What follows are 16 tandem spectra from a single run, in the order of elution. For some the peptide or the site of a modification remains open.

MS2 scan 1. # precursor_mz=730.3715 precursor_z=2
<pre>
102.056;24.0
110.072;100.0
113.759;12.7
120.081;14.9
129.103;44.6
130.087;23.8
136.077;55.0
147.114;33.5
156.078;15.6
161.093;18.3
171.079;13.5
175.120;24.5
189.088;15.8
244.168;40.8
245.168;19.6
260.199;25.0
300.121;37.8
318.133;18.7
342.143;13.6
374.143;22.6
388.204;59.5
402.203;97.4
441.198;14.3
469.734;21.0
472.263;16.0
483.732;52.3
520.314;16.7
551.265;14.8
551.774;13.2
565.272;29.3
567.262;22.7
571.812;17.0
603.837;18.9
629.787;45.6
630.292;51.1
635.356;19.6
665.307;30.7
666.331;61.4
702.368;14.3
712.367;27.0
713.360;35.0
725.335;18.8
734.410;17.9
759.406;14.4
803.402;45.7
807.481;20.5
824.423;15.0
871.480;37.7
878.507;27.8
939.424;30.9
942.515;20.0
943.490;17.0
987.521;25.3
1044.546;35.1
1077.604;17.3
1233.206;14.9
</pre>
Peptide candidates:
#1 TSEAQAHVDIM[Oxidation]LK at M+1 [firm, 99%]
Theoretical neutral mass: 1457.7184 Da
Peak assignments: immonium E at 102.06; immonium H at 110.07; y1-H2O at 129.10; y1-NH3 at 130.09; y1 at 147.11; a2 at 161.09; b2-H2O at 171.08; b2 at 189.09; y2 at 260.20; b3-H2O at 300.12; b3 at 318.13; y4 at 520.31; y5 at 635.36; b7 at 725.34; y6 at 734.41; y7-CH4SO at 807.48; y7 at 871.48; b9 at 939.42; y8 at 942.52

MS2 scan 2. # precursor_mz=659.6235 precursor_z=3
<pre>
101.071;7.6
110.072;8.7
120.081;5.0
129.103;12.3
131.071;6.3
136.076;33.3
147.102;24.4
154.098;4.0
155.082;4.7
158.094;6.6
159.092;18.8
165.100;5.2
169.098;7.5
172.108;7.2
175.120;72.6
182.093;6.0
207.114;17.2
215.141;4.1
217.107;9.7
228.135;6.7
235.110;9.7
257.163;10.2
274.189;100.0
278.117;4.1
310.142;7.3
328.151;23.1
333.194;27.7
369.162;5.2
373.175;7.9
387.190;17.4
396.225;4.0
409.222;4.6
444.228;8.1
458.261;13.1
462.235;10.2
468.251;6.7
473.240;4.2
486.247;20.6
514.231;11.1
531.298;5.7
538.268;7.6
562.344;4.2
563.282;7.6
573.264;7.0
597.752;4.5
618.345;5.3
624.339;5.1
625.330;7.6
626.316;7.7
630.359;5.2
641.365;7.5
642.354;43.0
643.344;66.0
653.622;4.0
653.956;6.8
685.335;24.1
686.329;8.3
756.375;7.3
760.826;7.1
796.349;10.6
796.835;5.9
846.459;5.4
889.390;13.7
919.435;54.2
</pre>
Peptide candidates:
#1 QAWAYYSSGANDEVTHR + a sodium ion in place of a proton (+21.982 Da) (site open) [tentative, 40%]
Peak assignments: a1 at 101.07; immonium H at 110.07; immonium Y at 136.08; y1-NH3 at 158.09; immonium W at 159.09; a2 at 172.11; y1 at 175.12; b2-H2O at 182.09; y3++ at 207.11; b3-NH3 at 369.16; y11++ at 597.75; precursor-H2O+++ at 653.62; precursor-NH3+++ at 653.96; y13++ at 760.83; y14++ at 796.35; y15++ at 889.39

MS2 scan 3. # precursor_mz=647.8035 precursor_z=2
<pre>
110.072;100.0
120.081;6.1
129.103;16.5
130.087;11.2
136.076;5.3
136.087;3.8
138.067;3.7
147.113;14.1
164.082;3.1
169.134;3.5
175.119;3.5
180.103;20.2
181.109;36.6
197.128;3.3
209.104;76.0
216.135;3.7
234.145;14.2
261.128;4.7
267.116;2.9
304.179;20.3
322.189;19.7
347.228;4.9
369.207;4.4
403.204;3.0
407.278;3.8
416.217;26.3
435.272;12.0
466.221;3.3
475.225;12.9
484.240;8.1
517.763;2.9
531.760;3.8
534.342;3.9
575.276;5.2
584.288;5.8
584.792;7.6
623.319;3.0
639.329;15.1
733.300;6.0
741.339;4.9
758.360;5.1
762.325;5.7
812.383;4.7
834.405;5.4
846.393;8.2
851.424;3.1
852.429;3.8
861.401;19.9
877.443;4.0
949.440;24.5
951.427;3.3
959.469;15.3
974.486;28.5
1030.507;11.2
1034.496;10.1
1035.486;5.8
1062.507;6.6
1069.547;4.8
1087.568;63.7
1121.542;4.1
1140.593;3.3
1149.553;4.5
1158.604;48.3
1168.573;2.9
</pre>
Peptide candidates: none found

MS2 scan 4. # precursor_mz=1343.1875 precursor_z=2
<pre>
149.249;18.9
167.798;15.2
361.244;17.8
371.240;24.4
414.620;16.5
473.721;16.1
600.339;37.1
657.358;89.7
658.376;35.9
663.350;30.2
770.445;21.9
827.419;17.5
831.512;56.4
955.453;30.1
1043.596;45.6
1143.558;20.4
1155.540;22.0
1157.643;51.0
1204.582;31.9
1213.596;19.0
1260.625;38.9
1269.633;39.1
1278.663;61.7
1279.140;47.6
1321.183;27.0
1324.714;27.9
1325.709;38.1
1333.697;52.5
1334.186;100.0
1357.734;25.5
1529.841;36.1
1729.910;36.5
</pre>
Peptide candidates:
#1 KGNVTYYEAEATSINPDRNTVTIK at M+1 [good, 90%]
Theoretical neutral mass: 2683.3453 Da
Peak assignments: y3 at 361.24; y6-NH3 at 658.38; b6 at 663.35; y7 at 831.51; b8 at 955.45; y9 at 1043.60; y20++ at 1143.56; b10 at 1155.54; y10 at 1157.64; b22-NH3++ at 1204.58; b23-H2O++ at 1260.63; b23++ at 1269.63; y23++ at 1278.66; precursor-H2O++ at 1333.70; precursor-NH3++ at 1334.19; y12 at 1357.73; y14 at 1529.84; y16 at 1729.91

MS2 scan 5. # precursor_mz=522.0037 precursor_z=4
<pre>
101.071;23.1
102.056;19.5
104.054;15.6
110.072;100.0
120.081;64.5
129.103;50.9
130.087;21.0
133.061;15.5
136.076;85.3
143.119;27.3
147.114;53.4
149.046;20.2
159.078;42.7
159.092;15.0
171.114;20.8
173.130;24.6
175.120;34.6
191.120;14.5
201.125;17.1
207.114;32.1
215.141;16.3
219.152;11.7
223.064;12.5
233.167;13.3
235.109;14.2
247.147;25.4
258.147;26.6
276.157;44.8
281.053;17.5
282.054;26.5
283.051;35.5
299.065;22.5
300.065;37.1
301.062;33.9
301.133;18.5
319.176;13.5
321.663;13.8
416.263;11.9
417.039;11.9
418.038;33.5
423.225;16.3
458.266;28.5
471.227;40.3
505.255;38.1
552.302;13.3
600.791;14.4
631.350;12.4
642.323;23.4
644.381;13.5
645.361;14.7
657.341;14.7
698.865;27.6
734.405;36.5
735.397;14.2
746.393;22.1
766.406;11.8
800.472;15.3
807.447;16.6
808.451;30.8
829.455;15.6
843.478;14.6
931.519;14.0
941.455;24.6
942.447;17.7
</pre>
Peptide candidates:
#1 NNEIYHISATPAMHWSGR at M+1 [tentative, 45%]
#2 NN[Deamidated]EIYHISATPAMHWSGR [speculative, 30%]
#3 N[Deamidated]NEIYHISATPAMHWSGR [speculative, 10%]
The extra dalton could be deamidation or an isotope peak.
Peak assignments under the best match: immonium E at 102.06; immonium M at 104.05; immonium H at 110.07; immonium Y at 136.08; immonium W at 159.09; y1 at 175.12; y3 at 319.18; y5++ at 321.66; b4 at 471.23; y4 at 505.26; y11++ at 600.79; y5 at 642.32; y12++ at 657.34; y8 at 941.46

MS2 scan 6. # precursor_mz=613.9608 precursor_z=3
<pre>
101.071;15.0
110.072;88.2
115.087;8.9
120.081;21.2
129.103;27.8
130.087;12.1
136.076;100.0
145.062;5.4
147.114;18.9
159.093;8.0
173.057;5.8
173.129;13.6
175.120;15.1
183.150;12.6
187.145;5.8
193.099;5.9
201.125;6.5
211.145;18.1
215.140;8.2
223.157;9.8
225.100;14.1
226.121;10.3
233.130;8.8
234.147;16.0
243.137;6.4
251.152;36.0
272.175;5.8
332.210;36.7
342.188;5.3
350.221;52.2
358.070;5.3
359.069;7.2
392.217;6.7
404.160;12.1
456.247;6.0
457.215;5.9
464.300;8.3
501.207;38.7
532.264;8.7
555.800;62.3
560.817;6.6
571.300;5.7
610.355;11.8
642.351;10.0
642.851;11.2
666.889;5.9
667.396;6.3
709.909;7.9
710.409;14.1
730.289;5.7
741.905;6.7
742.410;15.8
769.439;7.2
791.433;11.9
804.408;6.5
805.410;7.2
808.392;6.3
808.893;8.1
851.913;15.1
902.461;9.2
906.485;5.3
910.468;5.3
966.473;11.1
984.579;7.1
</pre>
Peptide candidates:
#1 HSGFGEN[Deamidated]YRPQMFIR [tentative, 55%]
Peak assignments: immonium Q at 101.07; immonium H at 110.07; immonium F at 120.08; immonium Y at 136.08; y1 at 175.12; b2 at 225.10; y8++ at 555.80; b7 at 730.29; y6 at 791.43; y13++ at 808.39; y13++ isotope at 808.89; y14++ at 851.91

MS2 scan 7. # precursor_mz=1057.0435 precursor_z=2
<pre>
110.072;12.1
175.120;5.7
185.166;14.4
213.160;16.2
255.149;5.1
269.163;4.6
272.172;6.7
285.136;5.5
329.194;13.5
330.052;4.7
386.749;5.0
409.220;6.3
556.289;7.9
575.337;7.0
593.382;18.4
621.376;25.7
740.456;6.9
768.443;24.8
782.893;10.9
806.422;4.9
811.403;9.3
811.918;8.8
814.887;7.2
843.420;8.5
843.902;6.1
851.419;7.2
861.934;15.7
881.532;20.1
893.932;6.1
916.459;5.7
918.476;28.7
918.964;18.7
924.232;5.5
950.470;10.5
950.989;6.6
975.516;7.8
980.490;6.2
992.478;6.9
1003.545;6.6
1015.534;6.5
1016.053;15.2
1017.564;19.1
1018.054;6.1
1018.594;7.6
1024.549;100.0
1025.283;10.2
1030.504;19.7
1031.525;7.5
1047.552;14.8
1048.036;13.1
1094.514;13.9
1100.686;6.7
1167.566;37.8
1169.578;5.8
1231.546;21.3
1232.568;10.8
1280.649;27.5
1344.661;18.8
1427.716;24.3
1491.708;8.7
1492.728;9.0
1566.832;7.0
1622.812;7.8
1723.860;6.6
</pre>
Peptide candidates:
#1 VILTGHFLHNEEM[Oxidation]FVGPR at M+1 [firm, 99%]
Theoretical neutral mass: 2111.0622 Da
Peak assignments: immonium H at 110.07; y1 at 175.12; a2 at 185.17; b2 at 213.16; y2-NH3 at 255.15; y2 at 272.17; y3 at 329.19; internal-LTGH at 409.22; y5 at 575.34; a6 at 593.38; b6 at 621.38; b7 at 768.44; y13-CH4SO++ at 782.89; y13++ at 814.89; y7 at 851.42; b8 at 881.53; y15++ at 893.93; y8-CH4SO at 916.46; y16++ at 950.47; b9 at 1018.59; precursor-CH4SO++ at 1024.55; y9-CH4SO at 1030.50; precursor-H2O++ at 1047.55; precursor-NH3++ at 1048.04; y9 at 1094.51; y10-CH4SO at 1167.57; y10 at 1231.55; y11-CH4SO at 1280.65; y11 at 1344.66; y12-CH4SO at 1427.72; y12 at 1491.71

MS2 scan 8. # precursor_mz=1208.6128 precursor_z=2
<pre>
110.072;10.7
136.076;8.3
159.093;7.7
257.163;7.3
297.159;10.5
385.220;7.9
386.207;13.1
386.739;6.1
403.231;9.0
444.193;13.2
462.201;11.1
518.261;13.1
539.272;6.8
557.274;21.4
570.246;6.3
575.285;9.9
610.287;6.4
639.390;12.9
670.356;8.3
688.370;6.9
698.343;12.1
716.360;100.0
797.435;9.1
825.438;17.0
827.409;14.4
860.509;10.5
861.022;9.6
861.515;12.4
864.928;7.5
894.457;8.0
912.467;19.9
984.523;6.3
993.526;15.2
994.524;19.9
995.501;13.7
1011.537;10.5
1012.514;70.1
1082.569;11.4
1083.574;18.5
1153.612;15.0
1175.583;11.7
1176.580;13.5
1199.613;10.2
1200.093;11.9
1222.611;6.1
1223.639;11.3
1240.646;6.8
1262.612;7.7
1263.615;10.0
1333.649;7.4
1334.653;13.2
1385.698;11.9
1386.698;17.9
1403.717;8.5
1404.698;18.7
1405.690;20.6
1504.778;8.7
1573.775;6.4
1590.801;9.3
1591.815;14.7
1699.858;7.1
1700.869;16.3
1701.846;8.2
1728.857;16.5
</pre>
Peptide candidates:
#1 SSWTLLHSVAASYPAQPTDQQK at M+1 [firm, 99%]
Theoretical neutral mass: 2414.1866 Da
Peak assignments: immonium H at 110.07; immonium Y at 136.08; immonium W at 159.09; y2-H2O at 257.16; internal-PAQ at 297.16; y3-H2O at 385.22; y3-NH3 at 386.21; y3 at 403.23; b4-H2O at 444.19; b4 at 462.20; y4 at 518.26; b5-H2O at 557.27; b5 at 575.29; internal-PAQPTD at 610.29; b6-H2O at 670.36; b6 at 688.37; y6-H2O at 698.34; y6 at 716.36; a7 at 797.44; b7 at 825.44; y7-NH3 at 827.41; b8-H2O at 894.46; b8 at 912.47; b9-H2O at 993.53; b9-H2O isotope at 994.52; y9-NH3 at 995.50; b9 at 1011.54; y9 at 1012.51; b10 at 1082.57; b10 isotope at 1083.57; b11 at 1153.61; y10 at 1175.58; y10 isotope at 1176.58; precursor-NH3++ at 1199.61; b12-H2O at 1222.61; b12 at 1240.65; y11 at 1262.61; y11 isotope at 1263.62; y12 at 1333.65; y12 isotope at 1334.65; b13-H2O at 1385.70; y13-H2O at 1386.70; b13 at 1403.72; y13 at 1404.70; y15-NH3 at 1573.78; y15 at 1590.80; y15 isotope at 1591.82; b16 at 1699.86; b16 isotope at 1700.87

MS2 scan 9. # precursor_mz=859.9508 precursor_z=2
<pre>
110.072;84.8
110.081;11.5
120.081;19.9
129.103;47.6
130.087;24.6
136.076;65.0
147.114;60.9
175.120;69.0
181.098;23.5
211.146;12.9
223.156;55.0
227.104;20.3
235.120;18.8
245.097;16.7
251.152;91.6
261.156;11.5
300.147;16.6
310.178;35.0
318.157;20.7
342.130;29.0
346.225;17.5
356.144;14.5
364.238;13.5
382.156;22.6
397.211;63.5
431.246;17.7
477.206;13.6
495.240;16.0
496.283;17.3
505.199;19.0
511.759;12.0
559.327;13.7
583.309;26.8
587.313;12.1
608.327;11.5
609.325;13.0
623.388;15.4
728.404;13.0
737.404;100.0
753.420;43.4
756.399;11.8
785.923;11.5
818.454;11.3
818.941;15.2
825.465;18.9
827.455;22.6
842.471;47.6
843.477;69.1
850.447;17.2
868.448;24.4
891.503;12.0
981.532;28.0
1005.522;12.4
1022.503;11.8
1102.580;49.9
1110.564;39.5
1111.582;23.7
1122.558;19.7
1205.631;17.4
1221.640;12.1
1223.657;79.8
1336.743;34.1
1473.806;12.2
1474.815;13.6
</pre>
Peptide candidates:
#1 M[Oxidation]PHLIELDGLSVSYK at M+1 [firm, 99%]
Theoretical neutral mass: 1716.8757 Da
Peak assignments: immonium H at 110.07; y1-H2O at 129.10; y1-NH3 at 130.09; immonium Y at 136.08; y1 at 147.11; b2-CH4SO at 181.10; internal-HL-CO at 223.16; internal-PH at 235.12; b2 at 245.10; internal-HL at 251.15; y2 at 310.18; b3-CH4SO at 318.16; internal-HLI at 364.24; b3 at 382.16; y3 at 397.21; b4-CH4SO at 431.25; b4 at 495.24; y4 at 496.28; b9++ at 511.76; y5 at 583.31; b5 at 608.33; b5 isotope at 609.33; y13-H2O++ at 728.40; y13++ at 737.40; y7 at 753.42; y14++ at 785.92; precursor-CH4SO++ at 827.46; b7 at 850.45; y8 at 868.45; y9 at 981.53; b9 at 1022.50; y10 at 1110.56; y11 at 1223.66; y12 at 1336.74; y13 at 1473.81; y13 isotope at 1474.82

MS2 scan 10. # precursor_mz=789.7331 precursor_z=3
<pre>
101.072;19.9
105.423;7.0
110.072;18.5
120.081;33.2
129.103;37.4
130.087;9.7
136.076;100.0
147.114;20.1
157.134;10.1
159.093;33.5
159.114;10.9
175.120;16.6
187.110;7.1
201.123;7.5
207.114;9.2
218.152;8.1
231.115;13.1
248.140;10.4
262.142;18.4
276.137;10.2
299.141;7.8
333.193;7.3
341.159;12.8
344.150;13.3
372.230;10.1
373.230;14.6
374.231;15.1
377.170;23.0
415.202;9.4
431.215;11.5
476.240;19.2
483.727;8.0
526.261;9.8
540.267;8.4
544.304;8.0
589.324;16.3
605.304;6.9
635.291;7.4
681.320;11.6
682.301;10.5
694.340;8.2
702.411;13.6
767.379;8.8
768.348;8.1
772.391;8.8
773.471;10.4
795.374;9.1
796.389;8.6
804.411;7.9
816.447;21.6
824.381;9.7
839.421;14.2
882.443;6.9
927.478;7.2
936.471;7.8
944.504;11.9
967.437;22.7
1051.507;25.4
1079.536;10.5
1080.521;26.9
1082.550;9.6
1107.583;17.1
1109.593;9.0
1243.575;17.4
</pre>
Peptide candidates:
#1 QFQGTHLN[Deamidated]GLYYQNLLVDDK [good, 90%]
Theoretical neutral mass: 2366.1543 Da
Peak assignments: a1 at 101.07; immonium H at 110.07; immonium F at 120.08; y1-H2O at 129.10; y1-NH3 at 130.09; immonium Y at 136.08; y1 at 147.11; a2 at 248.14; y2 at 262.14; b2 at 276.14; b6-H2O++ at 341.16; y3 at 377.17; y4 at 476.24; b9-H2O++ at 483.73; b10-H2O++ at 540.27; y5 at 589.32; b6-H2O at 681.32; b6-NH3 at 682.30; y6 at 702.41; b7-NH3 at 795.37; y7 at 816.45; b14-H2O++ at 824.38; y8-NH3 at 927.48; y8 at 944.50; b9-NH3 at 967.44; b10-H2O at 1079.54; b10-NH3 at 1080.52; y9 at 1107.58; b11-NH3 at 1243.58

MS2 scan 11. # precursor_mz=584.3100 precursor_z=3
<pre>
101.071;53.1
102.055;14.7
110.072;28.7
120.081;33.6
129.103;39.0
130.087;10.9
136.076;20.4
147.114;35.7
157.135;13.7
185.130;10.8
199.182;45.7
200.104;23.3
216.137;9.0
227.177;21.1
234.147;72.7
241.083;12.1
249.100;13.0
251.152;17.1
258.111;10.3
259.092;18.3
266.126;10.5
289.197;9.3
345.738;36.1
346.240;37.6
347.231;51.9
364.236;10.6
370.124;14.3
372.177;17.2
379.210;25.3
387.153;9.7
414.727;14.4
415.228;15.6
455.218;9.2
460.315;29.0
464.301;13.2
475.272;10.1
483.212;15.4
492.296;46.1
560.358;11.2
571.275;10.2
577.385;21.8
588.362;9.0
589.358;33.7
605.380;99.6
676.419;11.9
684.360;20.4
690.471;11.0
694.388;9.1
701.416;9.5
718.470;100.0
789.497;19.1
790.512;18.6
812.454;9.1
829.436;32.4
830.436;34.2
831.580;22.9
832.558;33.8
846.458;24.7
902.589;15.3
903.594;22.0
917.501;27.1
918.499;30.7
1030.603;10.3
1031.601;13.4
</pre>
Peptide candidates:
#1 NFTFLESVKHVWSR at M+1 [tentative, 40%]
#2 TMLDASMGEILVTLEK [speculative, 10%]
More than one peptide fits the precursor and some of the fragments.
Peak assignments under the best match: immonium E at 102.06; immonium H at 110.07; immonium F at 120.08; y5 at 684.36; y11++ at 694.39; y6 at 812.45

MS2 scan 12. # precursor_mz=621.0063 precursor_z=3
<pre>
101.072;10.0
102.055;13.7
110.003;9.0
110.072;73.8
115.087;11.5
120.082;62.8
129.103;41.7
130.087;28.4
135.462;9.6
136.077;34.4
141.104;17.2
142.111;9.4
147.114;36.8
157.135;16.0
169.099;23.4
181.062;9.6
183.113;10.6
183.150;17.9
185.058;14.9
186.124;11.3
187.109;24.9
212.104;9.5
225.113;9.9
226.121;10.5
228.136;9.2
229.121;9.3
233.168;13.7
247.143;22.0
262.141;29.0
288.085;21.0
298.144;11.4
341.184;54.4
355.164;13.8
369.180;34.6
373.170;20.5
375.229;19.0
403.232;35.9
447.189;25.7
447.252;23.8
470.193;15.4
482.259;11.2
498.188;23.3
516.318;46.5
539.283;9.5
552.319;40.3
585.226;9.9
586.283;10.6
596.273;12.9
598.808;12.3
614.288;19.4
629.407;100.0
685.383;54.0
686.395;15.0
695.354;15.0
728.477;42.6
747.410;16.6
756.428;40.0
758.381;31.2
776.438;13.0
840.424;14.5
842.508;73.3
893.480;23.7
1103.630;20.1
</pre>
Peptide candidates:
#1 DVTAIFE[Dehydrated]PLHAPNVIDK [tentative, 40%]
#2 D[Dehydrated]VTAIFEPLHAPNVIDK [speculative, 25%]
#3 DVT[Dehydrated]AIFEPLHAPNVIDK [speculative, 20%]
Too few site-determining ions to place the modification firmly.
Peak assignments under the best match: immonium H at 110.07; immonium F at 120.08; y1-H2O at 129.10; y1-NH3 at 130.09; y1 at 147.11; a2 at 187.11; y2 at 262.14; b3-H2O at 298.14; b4-H2O at 369.18; y3 at 375.23; y8++ at 447.25; b5-H2O at 482.26; internal-PNVID at 539.28; y10++ at 552.32; y6 at 685.38; y7 at 756.43; b7 at 758.38; y8 at 893.48; y10 at 1103.63

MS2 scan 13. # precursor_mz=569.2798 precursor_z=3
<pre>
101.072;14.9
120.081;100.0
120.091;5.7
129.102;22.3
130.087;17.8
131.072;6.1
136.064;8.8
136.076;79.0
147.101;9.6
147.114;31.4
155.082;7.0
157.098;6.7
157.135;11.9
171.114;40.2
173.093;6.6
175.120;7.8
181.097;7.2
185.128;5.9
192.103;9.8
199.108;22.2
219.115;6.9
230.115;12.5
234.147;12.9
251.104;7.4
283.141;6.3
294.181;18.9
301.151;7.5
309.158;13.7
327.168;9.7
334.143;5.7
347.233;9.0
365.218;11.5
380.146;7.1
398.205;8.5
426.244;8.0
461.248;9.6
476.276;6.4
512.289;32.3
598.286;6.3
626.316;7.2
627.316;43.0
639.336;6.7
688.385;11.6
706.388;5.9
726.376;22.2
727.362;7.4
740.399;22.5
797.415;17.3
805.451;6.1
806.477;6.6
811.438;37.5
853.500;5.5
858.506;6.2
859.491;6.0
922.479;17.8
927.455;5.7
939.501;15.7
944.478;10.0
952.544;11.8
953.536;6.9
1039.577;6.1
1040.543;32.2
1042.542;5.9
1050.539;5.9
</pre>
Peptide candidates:
#1 DGPGSALYFASYEISK at M+1 [firm, 99%]
Theoretical neutral mass: 1703.8043 Da
Peak assignments: immonium F at 120.08; y1-H2O at 129.10; y1-NH3 at 130.09; immonium Y at 136.08; y1 at 147.11; y2 at 234.15; y3 at 347.23; internal-SYE at 380.15; y4 at 476.28; b7 at 598.29; y5 at 639.34; y6 at 726.38; y7 at 797.42; y8-NH3 at 927.46; y8 at 944.48

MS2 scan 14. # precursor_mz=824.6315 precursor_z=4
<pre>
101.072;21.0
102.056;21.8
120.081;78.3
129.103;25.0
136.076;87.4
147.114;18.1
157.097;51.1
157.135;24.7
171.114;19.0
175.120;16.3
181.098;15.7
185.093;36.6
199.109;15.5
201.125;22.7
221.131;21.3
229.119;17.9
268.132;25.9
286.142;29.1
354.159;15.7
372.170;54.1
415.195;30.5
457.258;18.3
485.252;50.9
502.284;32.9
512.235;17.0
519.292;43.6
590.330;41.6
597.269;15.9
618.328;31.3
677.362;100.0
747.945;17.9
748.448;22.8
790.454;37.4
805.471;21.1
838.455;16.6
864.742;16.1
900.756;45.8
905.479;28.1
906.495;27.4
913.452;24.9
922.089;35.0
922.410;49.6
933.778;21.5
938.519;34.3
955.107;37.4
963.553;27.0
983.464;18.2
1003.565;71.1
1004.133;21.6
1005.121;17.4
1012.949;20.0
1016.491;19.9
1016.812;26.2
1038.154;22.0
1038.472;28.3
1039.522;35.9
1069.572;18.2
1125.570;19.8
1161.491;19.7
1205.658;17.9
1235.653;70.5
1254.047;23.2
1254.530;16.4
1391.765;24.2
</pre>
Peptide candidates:
#1 SPTFVGDLTM[Oxidation]AHEGIVGGAEFGYDISAGSISR with a calcium ion in place of two protons (+37.947 Da) (unlocalised) [tentative, 40%]
Peak assignments: immonium E at 102.06; immonium F at 120.08; immonium Y at 136.08; a2 at 157.10; y1 at 175.12; b2 at 185.09; b3-H2O at 268.13; b3 at 286.14; b4-H2O at 415.20; y5 at 519.29; y6 at 590.33; y7 at 677.36; y8 at 790.45; y9 at 905.48; y27+++ at 922.09; y28+++ at 955.11; y29+++ at 1004.13; y11 at 1125.57

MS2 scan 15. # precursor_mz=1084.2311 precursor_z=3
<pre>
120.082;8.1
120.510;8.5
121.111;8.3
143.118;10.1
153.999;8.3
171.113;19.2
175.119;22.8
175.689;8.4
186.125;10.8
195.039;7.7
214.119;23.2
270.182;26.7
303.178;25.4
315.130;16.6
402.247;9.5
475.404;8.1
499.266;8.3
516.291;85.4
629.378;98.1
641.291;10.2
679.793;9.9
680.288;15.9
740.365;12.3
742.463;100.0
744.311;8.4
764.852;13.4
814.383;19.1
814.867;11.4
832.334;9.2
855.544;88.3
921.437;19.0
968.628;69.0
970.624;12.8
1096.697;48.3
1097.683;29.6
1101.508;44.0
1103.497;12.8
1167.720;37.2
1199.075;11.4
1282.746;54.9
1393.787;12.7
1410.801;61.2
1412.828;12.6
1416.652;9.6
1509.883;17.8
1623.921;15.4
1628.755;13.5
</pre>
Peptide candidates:
#1 GIVFM[Oxidation]N[Deamidated]GHVEPDTNVNVQDAQLLLLNVQR [good, 90%]
Theoretical neutral mass: 3249.6452 Da
Peak assignments: immonium F at 120.08; a2 at 143.12; b2 at 171.11; y1 at 175.12; internal-NV-CO at 186.13; internal-NV at 214.12; b3 at 270.18; y2 at 303.18; internal-QDA at 315.13; y3 at 402.25; y4-NH3 at 499.27; y4 at 516.29; y5 at 629.38; internal-PDTNVN at 641.29; y6 at 742.46; b14++ at 764.85; b15++ at 814.38; y7 at 855.54; y8 at 968.63; y9 at 1096.70; b10 at 1101.51; y10 at 1167.72; y11 at 1282.75; y12-NH3 at 1393.79; y12 at 1410.80; y13 at 1509.88; y14 at 1623.92

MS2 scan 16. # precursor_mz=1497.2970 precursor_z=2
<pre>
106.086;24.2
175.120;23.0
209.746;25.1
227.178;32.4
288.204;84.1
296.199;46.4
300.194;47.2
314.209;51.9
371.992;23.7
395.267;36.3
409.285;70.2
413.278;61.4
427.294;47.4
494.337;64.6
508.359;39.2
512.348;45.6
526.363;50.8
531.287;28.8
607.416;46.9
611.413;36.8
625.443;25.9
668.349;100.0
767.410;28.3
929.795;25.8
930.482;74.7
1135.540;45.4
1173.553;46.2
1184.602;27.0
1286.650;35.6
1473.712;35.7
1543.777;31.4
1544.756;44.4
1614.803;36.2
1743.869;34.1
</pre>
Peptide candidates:
#1 LLSIVVVGGGPTGVEAAGELQDYVHQDLR at M+1 [firm, 99%]
Theoretical neutral mass: 2991.5665 Da
Peak assignments: y1 at 175.12; b2 at 227.18; y2 at 288.20; b3-H2O at 296.20; internal-SIV at 300.19; b3 at 314.21; b4-H2O at 409.29; internal-LSIV at 413.28; b4 at 427.29; b5-H2O at 508.36; b5 at 526.36; y4 at 531.29; b6-H2O at 607.42; b6 at 625.44; y5 at 668.35; y6 at 767.41; y7 at 930.48; y9 at 1173.55; y23++ at 1184.60; y10 at 1286.65; y13 at 1543.78; y14 at 1614.80; y15 at 1743.87

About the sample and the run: organism=Saccharomyces cerevisiae. The study screens AMPylated (and phosphorylated) proteins in yeast mitochondria from wild-type cells and cells lacking the SelO-family AMPylase Fmp40. Percoll-purified mitochondria from both strains were analysed label-free, alongside Trx3-myc pull-downs from both backgrounds. A role for Atp16 serine 29 modification in ATP synthase coupling was then tested with point mutants. Sample conditions: material: mitochondria; genotype: fmp40 deletion; method: Orbitrap Exploris 480, DDA positive mode. The sample was digested using trypsin. The fragments were produced by HCD.